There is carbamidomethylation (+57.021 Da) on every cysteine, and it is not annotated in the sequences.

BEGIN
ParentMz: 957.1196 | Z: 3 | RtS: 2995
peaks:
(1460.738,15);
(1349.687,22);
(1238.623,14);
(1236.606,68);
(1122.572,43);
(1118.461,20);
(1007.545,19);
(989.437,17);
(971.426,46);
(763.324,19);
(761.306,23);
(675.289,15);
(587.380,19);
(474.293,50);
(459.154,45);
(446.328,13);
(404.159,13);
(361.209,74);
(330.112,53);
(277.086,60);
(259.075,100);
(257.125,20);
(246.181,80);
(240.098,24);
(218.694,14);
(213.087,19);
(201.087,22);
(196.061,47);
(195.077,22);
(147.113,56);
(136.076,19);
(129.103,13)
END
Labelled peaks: b2-H2O (259.075), y2 (246.181), y3 (361.209), y10 (1236.606), b2 (277.086), y1 (147.113), b3-H2O (330.112), y4 (474.293), b8-H2O (971.426), b4-H2O (459.154), y9 (1122.572), AE internal (201.087), y11 (1349.687), b9-H2O (1118.461), QQ internal (257.125), y5 (587.380), immonium Y (136.076), b2-CH4SO (213.087), y8 (1007.545), b8 (989.437), y12-NH3 (1460.738), QM[Oxidation]Q internal (404.159), y1-H2O (129.103)
Candidate: EM[Oxidation]AEIRDQM[Oxidation]QQQLNDYEQLLDVK (prob. 0.99)
PTMs: oxidation on M2 and oxidation on M9; Calculated monoisotopic mass: 2868.3270 Da; Backbone bonds with an ion: 11 of 22; From protein: Lamin-B1 (LMNB1, P20700); Position in protein: 345-367; Order not fixed by the main ion series: E1-M2, A3-Q8, M9-Q12, Y16-Q18

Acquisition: Experimental condition: material: SDS-PAGE gel band of immunoprecipitate; treatment: immunoprecipitation with monoclonal antibody; extract: antibody pull-down, in-gel digest. Protein cleavage by trypsin. Ions fragmented via HCD.